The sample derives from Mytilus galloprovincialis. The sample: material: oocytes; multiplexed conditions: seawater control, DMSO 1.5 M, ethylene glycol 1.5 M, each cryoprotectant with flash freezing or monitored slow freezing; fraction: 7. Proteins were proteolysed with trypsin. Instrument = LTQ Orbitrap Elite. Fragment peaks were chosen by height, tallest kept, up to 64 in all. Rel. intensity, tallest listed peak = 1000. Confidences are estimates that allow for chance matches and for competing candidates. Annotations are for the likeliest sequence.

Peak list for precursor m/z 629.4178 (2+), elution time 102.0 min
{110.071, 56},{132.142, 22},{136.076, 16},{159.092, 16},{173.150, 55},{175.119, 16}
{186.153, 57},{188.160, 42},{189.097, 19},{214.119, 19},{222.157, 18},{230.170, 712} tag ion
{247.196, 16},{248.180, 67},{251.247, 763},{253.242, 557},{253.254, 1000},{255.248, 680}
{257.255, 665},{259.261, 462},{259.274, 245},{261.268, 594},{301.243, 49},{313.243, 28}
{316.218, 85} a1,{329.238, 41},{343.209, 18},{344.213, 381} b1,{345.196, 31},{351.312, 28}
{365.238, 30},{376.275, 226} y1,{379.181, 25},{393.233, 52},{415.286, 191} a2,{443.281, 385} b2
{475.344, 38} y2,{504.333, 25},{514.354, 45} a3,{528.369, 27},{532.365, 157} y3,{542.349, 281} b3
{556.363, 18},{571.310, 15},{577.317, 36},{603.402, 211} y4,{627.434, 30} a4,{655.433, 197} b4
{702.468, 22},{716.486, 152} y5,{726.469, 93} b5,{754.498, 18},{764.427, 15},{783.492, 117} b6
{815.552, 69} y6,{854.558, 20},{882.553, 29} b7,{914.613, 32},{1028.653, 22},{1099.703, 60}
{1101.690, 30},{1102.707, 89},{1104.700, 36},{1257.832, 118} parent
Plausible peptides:
#1 [TMT6plex]-NVVLAGVK[TMT6plex]: very strong
Monoisotopic mass: 1256.8222 Da; Precursor error: -0.9 ppm; Intensity explained: 36%; Bonds covered: 7 of 7; From protein: E1 ubiquitin-activating enzyme (MGAL_10B049942, A0A8B6GA17); Organism: Mytilus galloprovincialis; Observed mass: 1256.821 Da